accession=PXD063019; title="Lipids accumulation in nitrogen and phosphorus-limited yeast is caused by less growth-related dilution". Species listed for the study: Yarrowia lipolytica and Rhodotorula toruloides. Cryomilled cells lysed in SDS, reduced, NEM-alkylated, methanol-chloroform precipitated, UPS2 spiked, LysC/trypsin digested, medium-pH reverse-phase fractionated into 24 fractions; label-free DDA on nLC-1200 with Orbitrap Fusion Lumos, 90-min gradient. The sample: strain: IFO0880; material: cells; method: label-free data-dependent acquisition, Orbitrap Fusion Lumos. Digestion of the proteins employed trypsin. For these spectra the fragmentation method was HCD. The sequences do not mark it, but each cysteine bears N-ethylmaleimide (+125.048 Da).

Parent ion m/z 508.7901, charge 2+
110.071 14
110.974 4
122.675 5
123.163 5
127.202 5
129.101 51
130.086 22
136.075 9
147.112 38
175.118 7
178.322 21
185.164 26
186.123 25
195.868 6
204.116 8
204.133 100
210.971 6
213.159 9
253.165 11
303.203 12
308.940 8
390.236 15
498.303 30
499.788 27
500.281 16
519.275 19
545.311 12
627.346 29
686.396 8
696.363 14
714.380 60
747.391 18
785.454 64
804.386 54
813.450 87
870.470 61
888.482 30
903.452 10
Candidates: {"LRLDESVGK": 0.99}
PTMs: none
Chemical formula: C43H77N13O15
Explained intensity: 74%
Bonds covered: 6 of 8
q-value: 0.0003
Measured neutral mass: 1015.566 Da
Annotated peaks: 129.101 y1-H2O+, 130.086 y1-NH3+, 147.112 y1+, 186.123 y2-H2O+, 204.133 y2+, 253.165 b2-NH3+, 303.203 y3+, 390.236 y4+, 498.303 b4+, 499.788 parent-H2O++, 500.281 parent-NH3++, 519.275 y5+, 627.346 b5+, 696.363 b6-H2O+, 714.380 b6+, 747.391 y7+, 785.454 a7+, 813.450 b7+, 870.470 b8+